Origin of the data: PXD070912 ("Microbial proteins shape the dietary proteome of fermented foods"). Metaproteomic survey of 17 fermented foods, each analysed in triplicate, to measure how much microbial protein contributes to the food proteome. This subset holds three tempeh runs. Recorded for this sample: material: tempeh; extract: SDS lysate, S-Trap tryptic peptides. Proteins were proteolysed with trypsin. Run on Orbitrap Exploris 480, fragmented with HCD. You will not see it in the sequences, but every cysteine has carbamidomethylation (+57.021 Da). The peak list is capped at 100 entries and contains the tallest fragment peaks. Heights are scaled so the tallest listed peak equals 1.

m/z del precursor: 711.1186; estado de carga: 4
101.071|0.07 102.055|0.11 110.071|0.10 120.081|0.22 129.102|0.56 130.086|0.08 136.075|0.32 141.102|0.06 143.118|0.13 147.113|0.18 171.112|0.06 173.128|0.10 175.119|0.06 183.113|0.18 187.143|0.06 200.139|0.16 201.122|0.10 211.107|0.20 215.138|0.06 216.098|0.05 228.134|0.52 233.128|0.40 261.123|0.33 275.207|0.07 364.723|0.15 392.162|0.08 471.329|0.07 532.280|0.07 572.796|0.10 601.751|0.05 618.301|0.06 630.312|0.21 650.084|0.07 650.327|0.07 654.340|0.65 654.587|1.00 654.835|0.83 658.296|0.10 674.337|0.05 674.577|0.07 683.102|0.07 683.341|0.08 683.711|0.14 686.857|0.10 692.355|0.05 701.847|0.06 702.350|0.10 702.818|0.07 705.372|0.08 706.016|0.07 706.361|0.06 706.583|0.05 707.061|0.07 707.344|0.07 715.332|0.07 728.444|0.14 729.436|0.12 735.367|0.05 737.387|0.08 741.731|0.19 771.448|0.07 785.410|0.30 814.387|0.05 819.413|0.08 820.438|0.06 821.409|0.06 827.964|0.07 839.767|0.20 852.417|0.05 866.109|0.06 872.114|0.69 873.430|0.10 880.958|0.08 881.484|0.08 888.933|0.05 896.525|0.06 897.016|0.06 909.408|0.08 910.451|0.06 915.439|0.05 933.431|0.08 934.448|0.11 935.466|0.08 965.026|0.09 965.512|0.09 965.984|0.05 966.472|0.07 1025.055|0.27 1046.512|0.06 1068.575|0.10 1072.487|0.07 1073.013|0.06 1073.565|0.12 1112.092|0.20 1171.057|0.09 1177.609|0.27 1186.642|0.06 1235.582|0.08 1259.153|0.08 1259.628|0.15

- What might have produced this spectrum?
  * INPYMSSPCHIELILSEKEEPVKK (prob. 0.99)

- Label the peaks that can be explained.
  [(654.587, "y22^4 iso1"), (654.835, "y22^4 iso2"), (872.114, "y22^3"), (654.340, "y22^4"), (129.102, "y1-18"), (228.134, "b2"), (136.075, "imm Y"), (785.410, "y20^3"), (1025.055, "y17^2"), (1177.609, "y20^2"), (211.107, "b2-17"), (839.767, "y21^3"), (1112.092, "y19^2"), (741.731, "y19^3"), (147.113, "y1"), (200.139, "a2"), (683.711, "y17^3"), (1073.565, "y9"), (102.055, "imm E"), (110.071, "imm H"), (1068.575, "y18^2"), (130.086, "y1-17"), (392.162, "int PYM"), (1259.153, "y21^2"), (771.448, "y13^2"), (471.329, "y4"), (275.207, "y2"), (896.525, "y15^2")]